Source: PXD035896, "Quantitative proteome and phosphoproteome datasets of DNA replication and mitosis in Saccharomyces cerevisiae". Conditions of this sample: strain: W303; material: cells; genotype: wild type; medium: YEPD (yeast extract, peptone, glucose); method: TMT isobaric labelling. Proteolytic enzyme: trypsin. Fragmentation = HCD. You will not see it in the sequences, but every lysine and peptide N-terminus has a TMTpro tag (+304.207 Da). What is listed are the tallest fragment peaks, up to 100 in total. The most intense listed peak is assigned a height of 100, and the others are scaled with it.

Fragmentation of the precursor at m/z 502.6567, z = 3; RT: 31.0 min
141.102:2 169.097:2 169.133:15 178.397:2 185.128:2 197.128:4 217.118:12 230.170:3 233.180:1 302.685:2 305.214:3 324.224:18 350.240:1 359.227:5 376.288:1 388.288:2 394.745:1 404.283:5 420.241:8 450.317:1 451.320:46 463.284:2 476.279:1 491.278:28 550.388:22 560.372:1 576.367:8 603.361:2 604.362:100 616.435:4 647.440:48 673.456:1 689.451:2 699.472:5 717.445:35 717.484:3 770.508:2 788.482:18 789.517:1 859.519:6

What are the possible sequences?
{"DAIIAAPVK": 0.99}

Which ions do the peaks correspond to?
451.320 is y1; 550.388 is y2; 647.440 is y3; 324.224 is y3++; 789.517 is y5; 420.241 is b1; 491.278 is b2; 604.362 is b3; 717.445 is b4; 788.482 is b5; 859.519 is b6; 463.284 is a2; 576.367 is a3; 689.451 is a4; 141.102 is int(AP-CO); 169.097 is int(AP); 169.133 is int(PV-CO); 185.128 is int(AI); 197.128 is int(PV); 305.214 is intact tag